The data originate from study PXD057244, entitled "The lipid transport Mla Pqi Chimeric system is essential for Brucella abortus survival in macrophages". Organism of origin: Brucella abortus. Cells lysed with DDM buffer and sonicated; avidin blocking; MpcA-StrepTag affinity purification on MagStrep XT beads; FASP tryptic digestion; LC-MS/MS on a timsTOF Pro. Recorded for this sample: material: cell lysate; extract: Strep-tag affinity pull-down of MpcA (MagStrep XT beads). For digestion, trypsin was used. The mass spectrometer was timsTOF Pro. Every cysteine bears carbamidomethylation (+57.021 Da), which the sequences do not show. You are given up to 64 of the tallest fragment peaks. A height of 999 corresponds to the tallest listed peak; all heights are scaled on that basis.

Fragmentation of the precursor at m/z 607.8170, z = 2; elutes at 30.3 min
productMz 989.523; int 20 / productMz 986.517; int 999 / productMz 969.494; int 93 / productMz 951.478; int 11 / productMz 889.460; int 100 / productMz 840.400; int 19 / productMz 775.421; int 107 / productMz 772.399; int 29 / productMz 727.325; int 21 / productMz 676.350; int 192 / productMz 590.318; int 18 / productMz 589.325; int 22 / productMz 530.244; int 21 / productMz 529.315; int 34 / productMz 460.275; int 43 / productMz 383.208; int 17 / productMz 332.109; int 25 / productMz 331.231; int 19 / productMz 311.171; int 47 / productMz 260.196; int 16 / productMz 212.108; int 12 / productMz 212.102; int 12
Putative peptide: DIPNVSEEALK (very high)
Elemental formula: C52H87N13O20 | Calculated mass: 1213.6190 Da | Precursor error: +0.3 ppm | Intensity explained: 88% | Backbone bonds with an ion: 8 of 10 | Protein: DNA-directed RNA polymerase subunit beta (rpoB, Q57CP8) | Position in protein: 862-872 | Taxon: Brucella abortus | Observed mass: 1213.619 Da
What each peak is: int PN (212.102), y_2 (260.196), int PNV (311.171), y_3 (331.231), y_4 (460.275), y_5 (589.325), y_6 (676.350), y_7 (775.421), y_8 (889.460), y_9-NH3 (969.494), y_9 (986.517)